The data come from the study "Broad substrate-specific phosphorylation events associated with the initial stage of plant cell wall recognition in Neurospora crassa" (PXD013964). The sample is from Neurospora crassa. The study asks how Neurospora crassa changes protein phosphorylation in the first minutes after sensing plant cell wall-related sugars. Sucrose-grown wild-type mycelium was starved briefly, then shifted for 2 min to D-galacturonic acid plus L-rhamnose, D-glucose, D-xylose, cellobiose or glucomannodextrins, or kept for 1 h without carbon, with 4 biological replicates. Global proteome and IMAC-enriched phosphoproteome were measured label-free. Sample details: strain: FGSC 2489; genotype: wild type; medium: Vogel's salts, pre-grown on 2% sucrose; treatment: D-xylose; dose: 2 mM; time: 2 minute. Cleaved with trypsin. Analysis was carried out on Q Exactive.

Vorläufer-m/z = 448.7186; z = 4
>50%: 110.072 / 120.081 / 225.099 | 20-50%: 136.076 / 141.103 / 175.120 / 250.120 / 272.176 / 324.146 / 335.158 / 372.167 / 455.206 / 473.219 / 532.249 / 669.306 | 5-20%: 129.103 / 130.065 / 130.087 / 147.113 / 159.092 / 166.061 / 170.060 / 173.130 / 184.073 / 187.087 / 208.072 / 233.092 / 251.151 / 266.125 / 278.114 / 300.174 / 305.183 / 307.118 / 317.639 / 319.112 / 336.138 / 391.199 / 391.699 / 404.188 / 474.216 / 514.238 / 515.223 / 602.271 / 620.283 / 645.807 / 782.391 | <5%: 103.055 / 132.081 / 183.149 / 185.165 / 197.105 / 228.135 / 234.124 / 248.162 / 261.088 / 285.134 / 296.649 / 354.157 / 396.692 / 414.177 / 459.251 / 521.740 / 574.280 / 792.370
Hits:
1. SHFTFLNYLHQNDR (confident, 99%)
PTMs: none | Formula: C81H114N24O23 | Share of listed intensity explained: 67% | Protein match: L-ornithine N(5)-monooxygenase (NCU07117, V5IKK3) | Residues: 129-142 | Taxon: Neurospora crassa | Stretches of unproven order: S1-H2, L6-Y8, N12-D13
Identified fragments: 110.072 -> H immonium, 120.081 -> F immonium, 136.076 -> Y immonium, 175.120 -> y1, 197.105 -> a2, 225.099 -> b2, 228.135 -> internal LN, 250.120 -> internal NY-CO, 251.151 -> internal LH, 266.125 -> internal HQ, 278.114 -> internal NY, 285.134 -> internal HF, 335.158 -> y5 2+, 354.157 -> b3-H2O, 372.167 -> b3, 391.199 -> internal LNY, 391.699 -> y6 2+, 404.188 -> y3, 455.206 -> b4-H2O, 473.219 -> b4, 514.238 -> y4-H2O, 515.223 -> y4-NH3, 521.740 -> y8-NH3 2+, 532.249 -> y4, 602.271 -> b5-H2O, 620.283 -> b5, 669.306 -> y5, 782.391 -> y6